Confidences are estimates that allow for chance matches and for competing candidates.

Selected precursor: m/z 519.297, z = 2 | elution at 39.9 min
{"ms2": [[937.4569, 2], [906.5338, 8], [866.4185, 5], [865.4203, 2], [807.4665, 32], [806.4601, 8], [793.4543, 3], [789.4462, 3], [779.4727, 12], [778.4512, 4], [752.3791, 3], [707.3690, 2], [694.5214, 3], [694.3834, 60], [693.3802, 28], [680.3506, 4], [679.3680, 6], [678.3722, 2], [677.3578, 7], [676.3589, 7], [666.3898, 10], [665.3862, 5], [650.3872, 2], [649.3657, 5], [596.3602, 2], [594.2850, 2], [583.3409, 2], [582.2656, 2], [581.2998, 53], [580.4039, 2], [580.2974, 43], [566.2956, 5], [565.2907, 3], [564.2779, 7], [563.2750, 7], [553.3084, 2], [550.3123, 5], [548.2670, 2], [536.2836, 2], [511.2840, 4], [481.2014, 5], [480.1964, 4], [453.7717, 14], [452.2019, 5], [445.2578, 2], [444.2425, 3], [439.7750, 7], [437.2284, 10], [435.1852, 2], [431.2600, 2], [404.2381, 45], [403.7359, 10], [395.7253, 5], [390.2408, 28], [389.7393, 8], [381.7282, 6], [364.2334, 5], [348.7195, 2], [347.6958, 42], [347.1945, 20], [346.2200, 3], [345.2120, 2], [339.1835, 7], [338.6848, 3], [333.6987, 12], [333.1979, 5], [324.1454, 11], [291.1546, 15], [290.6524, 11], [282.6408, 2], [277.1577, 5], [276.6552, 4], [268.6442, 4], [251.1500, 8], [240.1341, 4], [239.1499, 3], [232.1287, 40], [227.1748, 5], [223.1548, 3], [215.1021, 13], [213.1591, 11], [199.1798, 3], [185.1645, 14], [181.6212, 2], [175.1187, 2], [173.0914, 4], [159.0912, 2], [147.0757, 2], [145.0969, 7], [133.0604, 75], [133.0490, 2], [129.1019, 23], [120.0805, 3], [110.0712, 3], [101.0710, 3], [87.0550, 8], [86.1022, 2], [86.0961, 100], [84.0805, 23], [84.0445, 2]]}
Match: KQWHIIVN, probability 0.90
Intensity explained: 43% | From protein: DEAD-box ATP-dependent RNA helicase 35 (RH35, Q9LU46) | Taxon: Arabidopsis thaliana | Neutral mass: 1036.579 Da | Residues the ladder does not order: K1-H4
Ion assignments:
- 133.0604: y1
- 232.1287: y2
- 345.2120: y3
- 580.2974: b4
- 290.6524: b4++
- 693.3802: b5
- 347.1945: b5++
- 806.4601: b6
- 403.7359: b6++
- 215.1021: y2-NH3
- 239.1499: b2-H2O
- 240.1341: b2-NH3
- 563.2750: b4-NH3
- 676.3589: b5-NH3
- 338.6848: b5-NH3++
- 789.4462: b6-NH3
- 665.3862: a5
- 364.2334: internal HII
- 437.2284: internal WHI
- 452.2019: internal QWH
- 550.3123: internal WHII
- 565.2907: internal QWHI
- 84.0445: Q-NH3 immonium
- 84.0805: K-NH3 immonium
- 86.0961: L/I immonium
- 87.0550: N immonium
- 101.0710: Q immonium
- 110.0712: H immonium
- 159.0912: W immonium

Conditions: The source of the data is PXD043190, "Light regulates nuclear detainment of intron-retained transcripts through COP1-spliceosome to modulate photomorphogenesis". The sample material stems from Arabidopsis thaliana. Recorded for this sample: genotype: DCS2 overexpression (YFP tag); treatment: immunoprecipitation bait DCS2 (YFP tag). Proteolysis was carried out with trypsin. Instrument: Orbitrap Fusion (fragmentation by HCD).